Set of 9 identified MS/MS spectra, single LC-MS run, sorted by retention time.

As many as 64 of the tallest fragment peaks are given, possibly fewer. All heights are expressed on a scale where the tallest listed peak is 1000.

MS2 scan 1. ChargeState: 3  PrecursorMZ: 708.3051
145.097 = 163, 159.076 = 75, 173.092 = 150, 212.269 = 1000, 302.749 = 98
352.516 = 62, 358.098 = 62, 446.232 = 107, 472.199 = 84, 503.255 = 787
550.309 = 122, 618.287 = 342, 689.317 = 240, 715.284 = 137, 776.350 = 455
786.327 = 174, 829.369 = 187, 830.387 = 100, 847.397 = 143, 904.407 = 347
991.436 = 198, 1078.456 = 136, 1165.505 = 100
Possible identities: {"TAPSTADDGAASSSGASADGPSSR": 0.90}
Share of listed intensity explained: 67%
Source protein: Uncharacterized protein (CHLRE_14g611950v5, A0A2K3CXA5)
Position in protein: 75-98
Order not shown by the fragments: T1-A2, P3-A11, P21-R24
Peaks accounted for: 145.097 (a2+); 159.076 (int AS); 173.092 (b2+); 446.232 (y4+); 472.199 (int PSTAD); 503.255 (y5+); 618.287 (y6+); 689.317 (y7+); 776.350 (y8+); 829.369 (y9-H2O+); 847.397 (y9+); 904.407 (y10+); 991.436 (y11+); 1078.456 (y12+); 1165.505 (y13+)

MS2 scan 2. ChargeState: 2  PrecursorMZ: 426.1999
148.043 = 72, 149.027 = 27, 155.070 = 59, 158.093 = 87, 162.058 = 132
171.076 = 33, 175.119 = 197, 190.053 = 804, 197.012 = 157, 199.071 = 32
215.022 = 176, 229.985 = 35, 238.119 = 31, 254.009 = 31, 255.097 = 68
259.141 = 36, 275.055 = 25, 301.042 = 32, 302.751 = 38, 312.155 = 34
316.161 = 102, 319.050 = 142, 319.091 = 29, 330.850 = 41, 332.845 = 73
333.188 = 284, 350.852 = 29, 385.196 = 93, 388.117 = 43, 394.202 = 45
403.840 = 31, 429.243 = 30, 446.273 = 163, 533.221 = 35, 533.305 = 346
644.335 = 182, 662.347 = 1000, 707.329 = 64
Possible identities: {"[Acetyl]-M[Oxidation]ESIGTR": 0.99}
Share of listed intensity explained: 73%
Source protein: PH domain-containing protein (CHLRE_09g387550v5, A0A2K3DDQ7)
Position in protein: 1-7
Order not shown by the fragments: G5-T6
Peaks accounted for: 158.093 (y1-NH3+); 162.058 (a1+); 175.119 (y1+); 190.053 (b1+); 255.097 (b2-CH4SO+); 259.141 (y2-NH3+); 316.161 (y3-NH3+); 333.188 (y3+); 388.117 (b3-H2O+); 394.202 (precursor-CH4SO++); 429.243 (y4-NH3+); 446.273 (y4+); 533.305 (y5+); 644.335 (y6-H2O+); 662.347 (y6+)

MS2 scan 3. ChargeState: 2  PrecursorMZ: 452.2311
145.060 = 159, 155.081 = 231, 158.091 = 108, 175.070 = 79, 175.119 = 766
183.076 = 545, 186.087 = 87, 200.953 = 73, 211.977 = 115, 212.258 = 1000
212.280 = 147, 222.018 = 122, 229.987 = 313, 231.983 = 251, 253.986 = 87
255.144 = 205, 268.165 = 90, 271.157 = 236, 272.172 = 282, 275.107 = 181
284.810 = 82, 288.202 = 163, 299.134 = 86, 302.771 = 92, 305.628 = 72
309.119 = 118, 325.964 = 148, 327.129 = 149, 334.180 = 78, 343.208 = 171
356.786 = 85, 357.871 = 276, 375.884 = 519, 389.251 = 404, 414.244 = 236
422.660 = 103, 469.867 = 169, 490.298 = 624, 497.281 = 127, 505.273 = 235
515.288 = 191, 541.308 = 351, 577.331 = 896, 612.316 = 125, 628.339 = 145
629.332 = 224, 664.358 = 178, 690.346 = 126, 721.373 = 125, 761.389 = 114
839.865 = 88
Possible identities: {"[Gln->pyro-Glu]-QAGSSTTLR": 0.99}
Share of listed intensity explained: 38%
Source protein: Poly A polymerase head domain-containing protein (CHLRE_17g726100v5, A0A2K3CQM2)
Position in protein: 138-146
Order not shown by the fragments: Q1-A2
Peaks accounted for: 155.081 (a2+); 158.091 (y1-NH3+); 175.119 (y1+); 183.076 (b2+); 288.202 (y2+); 299.134 (a4+); 309.119 (b4-H2O+); 327.129 (b4+); 389.251 (y3+); 490.298 (y4+); 577.331 (y5+); 664.358 (y6+); 721.373 (y7+)

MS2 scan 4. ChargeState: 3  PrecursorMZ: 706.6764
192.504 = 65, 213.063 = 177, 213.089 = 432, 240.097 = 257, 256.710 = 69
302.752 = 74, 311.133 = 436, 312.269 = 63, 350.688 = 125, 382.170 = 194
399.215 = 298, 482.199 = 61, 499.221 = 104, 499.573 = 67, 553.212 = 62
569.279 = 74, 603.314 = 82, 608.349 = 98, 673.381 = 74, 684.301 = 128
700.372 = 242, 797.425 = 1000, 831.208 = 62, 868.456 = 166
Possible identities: {"[Gln->pyro-Glu]-QQAAGQGQGQQNAAPPAAASGAR": 0.90}
Share of listed intensity explained: 63%
Source protein: BTB domain-containing protein (CHLRE_01g012200v5, A0A2K3E5K7)
Position in protein: 1194-1216
Order not shown by the fragments: Q1-Q2, G5-A13, A17-R23
Peaks accounted for: 240.097 (b2+); 311.133 (b3+); 350.688 (y8++); 382.170 (b4+); 399.215 (y9++); 603.314 (y7+); 700.372 (y8+); 797.425 (y9+); 868.456 (y10+)

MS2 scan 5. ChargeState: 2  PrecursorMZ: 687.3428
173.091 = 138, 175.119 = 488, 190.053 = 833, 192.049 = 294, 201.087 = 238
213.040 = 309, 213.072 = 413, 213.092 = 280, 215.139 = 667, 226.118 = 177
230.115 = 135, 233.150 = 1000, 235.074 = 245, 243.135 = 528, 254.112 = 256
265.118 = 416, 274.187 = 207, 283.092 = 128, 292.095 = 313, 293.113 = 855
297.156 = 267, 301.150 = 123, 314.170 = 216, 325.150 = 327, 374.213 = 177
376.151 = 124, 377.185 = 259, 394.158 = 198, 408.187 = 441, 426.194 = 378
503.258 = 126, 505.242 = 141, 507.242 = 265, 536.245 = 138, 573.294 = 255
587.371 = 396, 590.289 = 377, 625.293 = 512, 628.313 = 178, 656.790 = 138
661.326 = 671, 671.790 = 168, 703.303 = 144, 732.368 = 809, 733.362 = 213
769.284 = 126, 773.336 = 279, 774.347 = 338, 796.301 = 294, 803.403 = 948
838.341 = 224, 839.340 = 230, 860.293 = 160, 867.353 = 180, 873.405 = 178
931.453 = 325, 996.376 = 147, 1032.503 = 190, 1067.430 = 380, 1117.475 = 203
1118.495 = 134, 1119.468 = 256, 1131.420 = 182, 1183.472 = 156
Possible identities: {"QAAATQAAASEGAAR": 0.99}
Share of listed intensity explained: 29%
Source protein: adenylate kinase (CHLRE_12g519950v5, A0A2K3D425)
Position in protein: 2438-2452
Order not shown by the fragments: Q1-A4, G12-A14
Peaks accounted for: 175.119 (y1+); 230.115 (int AAS); 254.112 (b3-NH3+); 301.150 (int ATQ); 325.150 (b4-NH3+); 374.213 (y4+); 426.194 (b5-NH3+); 503.258 (y5+); 590.289 (y6+); 625.293 (b7-NH3+); 661.326 (y7+); 732.368 (y8+); 803.403 (y9+); 931.453 (y10+); 1032.503 (y11+)

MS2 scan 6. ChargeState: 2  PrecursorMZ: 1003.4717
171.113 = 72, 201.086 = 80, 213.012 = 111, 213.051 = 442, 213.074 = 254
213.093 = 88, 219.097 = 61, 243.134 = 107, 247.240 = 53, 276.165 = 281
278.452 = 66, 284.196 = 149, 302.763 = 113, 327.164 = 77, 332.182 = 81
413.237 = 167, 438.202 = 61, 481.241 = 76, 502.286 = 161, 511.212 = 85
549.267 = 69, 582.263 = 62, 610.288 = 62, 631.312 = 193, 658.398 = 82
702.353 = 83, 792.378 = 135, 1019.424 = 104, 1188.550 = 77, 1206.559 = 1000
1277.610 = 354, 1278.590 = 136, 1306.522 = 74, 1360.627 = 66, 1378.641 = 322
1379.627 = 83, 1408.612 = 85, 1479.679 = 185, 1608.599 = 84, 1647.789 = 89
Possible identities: {"EATGPATTAPTTDATAGTDTR": 0.90}
Share of listed intensity explained: 48%
Source protein: Senescence domain-containing protein (CHLRE_04g217930v5, A0A2K3DTH6)
Position in protein: 187-207
Order not shown by the fragments: E1-A2, T3-G4, P5-A6, P10-D13, A14-A16, G17-D19, T20-R21
Peaks accounted for: 201.086 (b2+); 276.165 (y2+); 327.164 (int ATGP); 438.202 (b5-H2O+); 549.267 (y5+); 610.288 (b7-H2O+); 792.378 (y8+); 1188.550 (y12-H2O+); 1206.559 (y12+); 1277.610 (y13+); 1360.627 (y14-H2O+); 1378.641 (y14+); 1479.679 (y15+); 1647.789 (y17+)

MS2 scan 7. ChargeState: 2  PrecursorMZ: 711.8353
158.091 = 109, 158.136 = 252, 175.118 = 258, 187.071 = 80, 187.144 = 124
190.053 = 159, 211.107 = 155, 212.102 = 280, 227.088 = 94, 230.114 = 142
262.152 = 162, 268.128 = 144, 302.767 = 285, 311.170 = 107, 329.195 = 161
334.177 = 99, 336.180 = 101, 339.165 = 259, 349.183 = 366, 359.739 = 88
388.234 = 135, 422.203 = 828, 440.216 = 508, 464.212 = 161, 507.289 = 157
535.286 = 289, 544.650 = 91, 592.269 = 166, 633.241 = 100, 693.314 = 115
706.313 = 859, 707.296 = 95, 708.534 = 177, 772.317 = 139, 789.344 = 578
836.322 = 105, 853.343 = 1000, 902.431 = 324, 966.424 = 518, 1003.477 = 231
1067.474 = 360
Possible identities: {"QVGATLM[Oxidation]NQDSSR": 0.99}
Share of listed intensity explained: 65%
Source protein: Kinesin-like protein FLA10 (FLA10, P46869)
Position in protein: 204-216
Order not shown by the fragments: Q1-A4
Peaks accounted for: 158.091 (y1-NH3+); 175.118 (y1+); 211.107 (b2-NH3+); 212.102 (int GAT-H2O); 230.114 (int GAT); 262.152 (y2+); 268.128 (b3-NH3+); 339.165 (b4-NH3+); 349.183 (y3+); 440.216 (b5-NH3+); 464.212 (y4+); 592.269 (y5+); 706.313 (y6+); 789.344 (y7-CH4SO+); 836.322 (y7-NH3+); 853.343 (y7+); 902.431 (y8-CH4SO+); 966.424 (y8+); 1003.477 (y9-CH4SO+); 1067.474 (y9+)

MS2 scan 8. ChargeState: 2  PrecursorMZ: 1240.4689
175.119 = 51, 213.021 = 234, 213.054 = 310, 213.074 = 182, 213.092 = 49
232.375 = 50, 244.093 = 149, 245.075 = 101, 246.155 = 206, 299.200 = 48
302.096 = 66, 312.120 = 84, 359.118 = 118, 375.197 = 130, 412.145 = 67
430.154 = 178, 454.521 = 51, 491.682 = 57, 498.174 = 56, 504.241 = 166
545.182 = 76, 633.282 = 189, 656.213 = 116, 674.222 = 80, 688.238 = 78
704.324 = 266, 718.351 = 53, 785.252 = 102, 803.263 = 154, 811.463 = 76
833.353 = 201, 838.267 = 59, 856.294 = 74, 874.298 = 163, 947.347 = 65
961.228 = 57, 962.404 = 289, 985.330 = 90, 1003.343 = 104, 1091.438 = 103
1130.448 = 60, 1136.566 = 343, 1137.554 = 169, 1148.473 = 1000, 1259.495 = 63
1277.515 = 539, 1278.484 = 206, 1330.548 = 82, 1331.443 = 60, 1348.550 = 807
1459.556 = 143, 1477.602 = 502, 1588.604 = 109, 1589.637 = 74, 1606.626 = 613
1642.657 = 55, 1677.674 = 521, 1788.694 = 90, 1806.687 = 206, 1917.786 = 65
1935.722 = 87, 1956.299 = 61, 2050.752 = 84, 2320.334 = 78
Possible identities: {"DAGGEDEEAEEAEGEEEAEEEAR": 0.99}
Share of listed intensity explained: 76%
Source protein: DnaJ-like protein (CHLRE_05g240650v5, A0A2K3DT64)
Position in protein: 426-448
Order not shown by the fragments: D1-G3, G4-E5
Peaks accounted for: 175.119 (y1+); 244.093 (b3+); 245.075 (int ED); 246.155 (y2+); 302.096 (int GED); 359.118 (int GGED); 375.197 (y3+); 412.145 (b5-H2O+); 430.154 (b5+); 504.241 (y4+); 545.182 (b6+); 633.282 (y5+); 656.213 (b7-H2O+); 674.222 (b7+); 704.324 (y6+); 785.252 (b8-H2O+); 803.263 (b8+); 833.353 (y7+); 856.294 (b9-H2O+); 874.298 (b9+); 962.404 (y8+); 985.330 (b10-H2O+); 1003.343 (b10+); 1091.438 (y9+); 1130.448 (y10-H2O+); 1148.473 (y10+); 1259.495 (y11-H2O+); 1277.515 (y11+); 1330.548 (y12-H2O+); 1348.550 (y12+); 1459.556 (y13-H2O+); 1477.602 (y13+); 1588.604 (y14-H2O+); 1589.637 (y14-NH3+); 1606.626 (y14+); 1677.674 (y15+); 1788.694 (y16-H2O+); 1806.687 (y16+); 1935.722 (y17+); 2050.752 (y18+)

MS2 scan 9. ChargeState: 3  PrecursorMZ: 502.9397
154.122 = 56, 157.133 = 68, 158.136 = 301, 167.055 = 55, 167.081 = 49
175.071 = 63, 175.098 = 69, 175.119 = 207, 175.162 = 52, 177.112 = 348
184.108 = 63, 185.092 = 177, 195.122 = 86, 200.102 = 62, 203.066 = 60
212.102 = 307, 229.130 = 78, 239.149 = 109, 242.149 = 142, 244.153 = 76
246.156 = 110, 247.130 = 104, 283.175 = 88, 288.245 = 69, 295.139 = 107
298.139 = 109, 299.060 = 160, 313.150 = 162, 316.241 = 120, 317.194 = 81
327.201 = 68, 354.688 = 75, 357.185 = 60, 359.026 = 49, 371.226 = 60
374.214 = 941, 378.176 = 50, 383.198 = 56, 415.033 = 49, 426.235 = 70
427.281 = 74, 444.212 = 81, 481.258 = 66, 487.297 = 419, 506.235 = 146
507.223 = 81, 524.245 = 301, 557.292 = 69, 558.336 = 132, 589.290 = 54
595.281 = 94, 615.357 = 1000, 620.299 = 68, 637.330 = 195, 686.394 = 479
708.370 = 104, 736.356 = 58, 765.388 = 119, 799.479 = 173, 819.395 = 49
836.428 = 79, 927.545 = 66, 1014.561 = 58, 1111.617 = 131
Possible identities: {"[Acetyl]-AAPNPSQLAGALGAAR": 0.99}
Share of listed intensity explained: 63%
Source protein: Prohibitin (CHLRE_02g088000v5, A8I8V6)
Position in protein: 2-17
Order not shown by the fragments: A1-A2, P3-N4
Peaks accounted for: 167.081 (b2-H2O+); 175.119 (y1+); 184.108 (int PN-CO); 185.092 (b2+); 200.102 (int AGA); 212.102 (int PN); 229.130 (y2-NH3+); 242.149 (int QL); 244.153 (y5++); 246.156 (y2+); 295.139 (int PSQ-H2O); 313.150 (int PSQ); 317.194 (y3+); 357.185 (y4-NH3+); 374.214 (y4+); 378.176 (b4-H2O+); 426.235 (int PSQL); 487.297 (y5+); 524.245 (int PNPSQ); 558.336 (y6+); 615.357 (y7+); 637.330 (int PNPSQL); 686.394 (y8+); 799.479 (y9+); 927.545 (y10+); 1014.561 (y11+); 1111.617 (y12+)

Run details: The sample was prepared from Chlamydomonas reinhardtii. The study maps in vivo protease substrates of the two metacaspases (type I and type II) of the green alga Chlamydomonas reinhardtii under standard conditions and salt stress. Wild type and each metacaspase mutant were differentially labelled at protein N-termini, mixed 1:1, and N-terminal peptides enriched, giving four mixed samples (two mutants by two conditions). Cell lysis, protein N-termini and lysines butyrylated with light (wild type) or heavy 13C4 (mutant) NHS-butyrate, 1:1 mixing, ArgC-like trypsin digestion, SCX N-terminal peptide enrichment, methionine oxidation; nanoLC C18, Q Exactive HF DDA top-8. Sample details: material: cells; extract: N-terminal peptides enriched by strong cation exchange; mix: wild type (light label) and metacaspase mutant (heavy label). The protease used was trypsin. The mass spectrometer used was Q Exactive HF, with HCD as the fragmentation method.